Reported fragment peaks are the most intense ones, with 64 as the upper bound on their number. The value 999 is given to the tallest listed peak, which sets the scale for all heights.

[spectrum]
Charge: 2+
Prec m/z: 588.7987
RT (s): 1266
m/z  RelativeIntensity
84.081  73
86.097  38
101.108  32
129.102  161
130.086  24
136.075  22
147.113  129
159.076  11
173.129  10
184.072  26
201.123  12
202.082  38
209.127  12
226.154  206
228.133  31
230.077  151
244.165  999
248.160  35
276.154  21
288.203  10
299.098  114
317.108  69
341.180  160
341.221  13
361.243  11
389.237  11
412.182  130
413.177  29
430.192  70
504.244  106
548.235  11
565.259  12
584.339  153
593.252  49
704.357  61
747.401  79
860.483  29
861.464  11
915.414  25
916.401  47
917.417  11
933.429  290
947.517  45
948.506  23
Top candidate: NDSLYPKDPK [99%]
Modified residues: none; Molecular formula: C52H81N13O18; Cleavages seen: 6 of 9; Protein's organism: Nasonia vitripennis; Residues whose order the peaks leave open: N1-D2, P6-D8
Peak assignments: 244.17 (y2) | 933.43 (b8) | 226.15 (y2-H2O) | 129.10 (y1-H2O) | 341.18 (y3-H2O) | 584.34 (y5) | 230.08 (b2) | 412.18 (b4-H2O) | 147.11 (y1) | 299.10 (b3-H2O) | 504.24 (internal YPKD) | 747.40 (y6) | 84.08 (K-NH3 immonium) | 430.19 (b4) | 317.11 (b3) | 593.25 (b5) | 916.40 (b8-NH3) | 947.52 (y8) | 202.08 (a2) | 86.10 (L/I immonium) | 101.11 (K immonium) | 860.48 (y7) | 915.41 (b8-H2O) | 130.09 (y1-NH3) | 136.08 (Y immonium) | 565.26 (a5) | 201.12 (internal SL) | 173.13 (internal SL-CO)

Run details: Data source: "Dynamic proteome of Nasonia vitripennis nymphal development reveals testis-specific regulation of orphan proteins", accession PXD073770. Origin (species): Nasonia vitripennis. Digestion: trypsin. Note that the instrument was Q Exactive HF.